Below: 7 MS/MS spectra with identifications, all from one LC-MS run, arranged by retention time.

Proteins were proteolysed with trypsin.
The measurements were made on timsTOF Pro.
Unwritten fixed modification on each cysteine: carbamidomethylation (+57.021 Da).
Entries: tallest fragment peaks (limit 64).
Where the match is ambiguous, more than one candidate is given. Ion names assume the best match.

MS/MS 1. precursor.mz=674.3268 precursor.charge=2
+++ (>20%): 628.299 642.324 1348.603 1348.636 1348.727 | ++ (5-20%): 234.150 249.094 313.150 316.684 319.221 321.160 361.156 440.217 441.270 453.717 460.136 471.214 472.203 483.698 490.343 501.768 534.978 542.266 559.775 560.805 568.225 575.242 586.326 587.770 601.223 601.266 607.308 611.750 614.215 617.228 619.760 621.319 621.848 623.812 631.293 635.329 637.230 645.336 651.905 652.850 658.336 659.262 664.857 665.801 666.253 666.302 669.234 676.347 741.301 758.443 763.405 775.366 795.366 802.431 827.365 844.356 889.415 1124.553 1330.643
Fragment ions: [(763.405, "y6"), (623.812, "y10 2+"), (361.156, "b3 +TVC"), (827.365, "b7"), (471.214, "b8 2+ +N"), (601.266, "b10 2+ +M(ox)I"), (586.326, "y5-CH4SO"), (642.324, "prec-CH4SO 2+"), (665.801, "prec-NH3 2+"), (666.302, "prec-NH3 2+ 13C")]
Suggested sequence: TVCSHIENM(ox)IK (highly likely, 90%)
Theoretical neutral mass: 1346.6323 Da | Precursor error: +5.0 ppm | Share of listed intensity explained: 12% | Measured neutral mass: 1346.639 Da

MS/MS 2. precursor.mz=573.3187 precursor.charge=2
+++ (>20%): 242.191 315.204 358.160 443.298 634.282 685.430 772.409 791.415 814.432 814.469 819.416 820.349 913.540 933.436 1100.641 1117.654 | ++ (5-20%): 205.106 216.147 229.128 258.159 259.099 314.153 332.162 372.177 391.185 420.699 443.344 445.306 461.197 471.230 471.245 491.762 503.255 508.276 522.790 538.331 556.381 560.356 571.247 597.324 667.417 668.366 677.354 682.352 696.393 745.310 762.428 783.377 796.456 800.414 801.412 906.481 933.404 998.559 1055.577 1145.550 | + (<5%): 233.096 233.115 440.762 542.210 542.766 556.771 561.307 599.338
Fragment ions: [(315.204, "y3 +PAK"), (443.298, "y4 +K"), (556.381, "y5 +L"), (685.430, "y6 +E"), (814.469, "y7 +E"), (913.540, "y8 +V"), (522.790, "y9 2+ +M"), (233.096, "b2 +TM"), (332.162, "b3 +V"), (461.197, "b4 +E"), (667.417, "y6-H2O"), (796.456, "y7-H2O"), (314.153, "b3-H2O"), (358.160, "internal VEE"), (372.177, "internal EEL"), (471.245, "internal VEEL")]
Suggested sequence: TMVEELKPAK (almost certain, 99%)
Theoretical neutral mass: 1144.6162 Da | Precursor error: +5.8 ppm | Share of listed intensity explained: 45% | Measured neutral mass: 1144.623 Da

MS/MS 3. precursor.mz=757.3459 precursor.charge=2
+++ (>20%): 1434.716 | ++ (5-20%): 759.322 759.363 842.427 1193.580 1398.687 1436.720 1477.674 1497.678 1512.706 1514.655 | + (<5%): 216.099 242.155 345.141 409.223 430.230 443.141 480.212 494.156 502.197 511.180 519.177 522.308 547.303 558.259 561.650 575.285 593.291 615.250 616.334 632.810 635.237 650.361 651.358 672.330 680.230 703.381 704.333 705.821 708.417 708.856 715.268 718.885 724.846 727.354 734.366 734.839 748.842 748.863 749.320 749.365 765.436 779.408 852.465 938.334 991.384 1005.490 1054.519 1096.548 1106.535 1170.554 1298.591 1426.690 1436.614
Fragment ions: [(409.223, "y3 +YAR"), (522.308, "y4 +L"), (650.361, "y5 +Q"), (779.408, "y6 +E"), (1054.519, "y9 +SST"), (1298.591, "y11 +ED"), (216.099, "b2 +SQ"), (345.141, "b3 +E"), (443.141, "b4-NH3"), (748.842, "prec-NH3 2+")]
Suggested sequence: SQEDSSTEQLYAR (highly likely, 90%)
Theoretical neutral mass: 1512.6692 Da | Precursor error: +5.3 ppm | Share of listed intensity explained: 8% | Measured neutral mass: 1512.677 Da

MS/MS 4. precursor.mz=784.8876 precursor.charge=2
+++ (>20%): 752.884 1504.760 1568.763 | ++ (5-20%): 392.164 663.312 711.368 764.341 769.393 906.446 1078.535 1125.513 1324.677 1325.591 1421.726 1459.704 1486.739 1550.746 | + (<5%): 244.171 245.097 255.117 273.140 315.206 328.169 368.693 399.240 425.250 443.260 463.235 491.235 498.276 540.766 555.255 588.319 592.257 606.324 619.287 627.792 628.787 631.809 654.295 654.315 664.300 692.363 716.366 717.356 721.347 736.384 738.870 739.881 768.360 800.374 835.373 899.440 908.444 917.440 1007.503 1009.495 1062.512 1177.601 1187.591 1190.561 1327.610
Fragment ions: [(315.206, "y3 +APK"), (443.260, "y4 +Q"), (606.324, "y5 +Y"), (769.393, "y6 +Y"), (906.446, "y7 +H"), (1007.503, "y8 +T"), (1078.535, "y9 +A"), (1177.601, "y10 +V"), (1324.677, "y11 +F"), (1421.726, "y12 +P"), (711.368, "y12 2+"), (245.097, "b2 +M(ox)P"), (392.164, "b3 +F"), (491.235, "b4 +V"), (663.312, "b6 +AT"), (800.374, "b7 +H"), (627.792, "b10 2+ +YYQ"), (1325.591, "b11 +A"), (425.250, "y4-H2O"), (654.315, "y11-NH3 2+"), (328.169, "b3-CH4SO"), (498.276, "b5-CH4SO"), (736.384, "b7-CH4SO"), (899.440, "b8-CH4SO"), (1062.512, "b9-CH4SO"), (1190.561, "b10-CH4SO"), (654.295, "b11-H2O 2+"), (463.235, "a4"), (752.884, "prec-CH4SO 2+"), (1568.763, "prec"), (592.257, "internal HYYQ")]
Suggested sequence: M(ox)PFVATHYYQAPK (almost certain, 99%)
Theoretical neutral mass: 1567.7493 Da | Precursor error: +7.2 ppm | Share of listed intensity explained: 66% | Measured neutral mass: 1567.761 Da

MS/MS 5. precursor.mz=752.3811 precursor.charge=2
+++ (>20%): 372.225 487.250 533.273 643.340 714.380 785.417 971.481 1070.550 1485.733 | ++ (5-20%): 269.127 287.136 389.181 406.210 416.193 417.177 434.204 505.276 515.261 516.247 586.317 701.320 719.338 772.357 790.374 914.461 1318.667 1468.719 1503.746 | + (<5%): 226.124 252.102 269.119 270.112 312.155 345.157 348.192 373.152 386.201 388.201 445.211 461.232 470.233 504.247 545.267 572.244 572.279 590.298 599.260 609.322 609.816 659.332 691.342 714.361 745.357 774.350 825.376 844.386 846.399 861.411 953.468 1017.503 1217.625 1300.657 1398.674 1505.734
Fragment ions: [(372.225, "y3 +PQK"), (487.250, "y4 +D"), (586.317, "y5 +V"), (643.340, "y6 +G"), (714.380, "y7 +A"), (785.417, "y8 +A"), (914.461, "y9 +E"), (971.481, "y10 +G"), (1070.550, "y11 +V"), (1217.625, "y12 +F"), (1318.667, "y13 +T"), (287.136, "b3 +ANT"), (434.204, "b4 +F"), (533.273, "b5 +V"), (590.298, "b6 +G"), (719.338, "b7 +E"), (790.374, "b8 +A"), (861.411, "b9 +A"), (1017.503, "b11 +GV"), (953.468, "y10-H2O"), (1300.657, "y13-H2O"), (269.127, "b3-H2O"), (270.112, "b3-NH3"), (416.193, "b4-H2O"), (417.177, "b4-NH3"), (515.261, "b5-H2O"), (516.247, "b5-NH3"), (572.279, "b6-H2O"), (772.357, "b8-H2O"), (844.386, "b9-NH3"), (406.210, "a4"), (505.276, "a5"), (691.342, "a7"), (1503.746, "prec"), (312.155, "internal VDP"), (348.192, "internal TFV")]
Suggested sequence: ANTFVGEAAGVDPQK (almost certain, 99%)
Theoretical neutral mass: 1502.7365 Da | Precursor error: +7.4 ppm | Share of listed intensity explained: 81% | Measured neutral mass: 1502.748 Da

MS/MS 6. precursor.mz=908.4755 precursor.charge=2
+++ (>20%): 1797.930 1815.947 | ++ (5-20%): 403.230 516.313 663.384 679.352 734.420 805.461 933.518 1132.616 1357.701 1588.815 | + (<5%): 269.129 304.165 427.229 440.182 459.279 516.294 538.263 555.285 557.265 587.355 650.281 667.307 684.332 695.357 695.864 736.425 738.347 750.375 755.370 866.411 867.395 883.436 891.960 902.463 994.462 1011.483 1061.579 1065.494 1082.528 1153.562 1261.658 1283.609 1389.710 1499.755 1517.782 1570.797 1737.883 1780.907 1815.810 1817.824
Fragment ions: [(304.165, "y2 +ER"), (403.230, "y3 +V"), (516.313, "y4 +L"), (663.384, "y5 +F"), (734.420, "y6 +A"), (805.461, "y7 +A"), (933.518, "y8 +Q"), (1061.579, "y9 +Q"), (1132.616, "y10 +A"), (1261.658, "y11 +E"), (1389.710, "y12 +Q"), (695.357, "y12 2+"), (1517.782, "y13 +Q"), (1588.815, "y14 +A"), (427.229, "b4"), (555.285, "b5 +Q"), (684.332, "b6 +E"), (755.370, "b7 +A"), (883.436, "b8 +Q"), (1011.483, "b9 +Q"), (1082.528, "b10 +A"), (1153.562, "b11 +A"), (1499.755, "y13-H2O"), (750.375, "y13-H2O 2+"), (1570.797, "y14-H2O"), (538.263, "b5-NH3"), (667.307, "b6-NH3"), (738.347, "b7-NH3"), (866.411, "b8-NH3"), (994.462, "b9-NH3"), (1065.494, "b10-NH3"), (1283.609, "b12-NH3"), (1815.947, "prec"), (695.864, "y12 2+ 13C")]
Suggested sequence: QVAQQEAQQAAFLVER (almost certain, 99%)
Theoretical neutral mass: 1814.9275 Da | Precursor error: +4.9 ppm | Share of listed intensity explained: 75% | Measured neutral mass: 1814.936 Da

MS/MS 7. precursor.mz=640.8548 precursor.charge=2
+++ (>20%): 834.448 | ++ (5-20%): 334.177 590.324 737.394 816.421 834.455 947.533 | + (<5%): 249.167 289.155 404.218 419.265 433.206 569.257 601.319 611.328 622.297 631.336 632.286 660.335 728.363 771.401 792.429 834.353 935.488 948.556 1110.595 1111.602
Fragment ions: [(590.324, "y5"), (737.394, "y6 +F"), (834.448, "y7 +P"), (947.533, "y8 +L"), (1110.595, "y9 +Y"), (334.177, "b3 +AVY"), (792.429, "b7"), (433.206, "internal PFTS"), (660.335, "internal PFTSNL")]
Suggested sequence: AVYLPFTSNLR (almost certain, 99%)
Theoretical neutral mass: 1279.6925 Da | Precursor error: +2.0 ppm | Share of listed intensity explained: 75% | Measured neutral mass: 1279.695 Da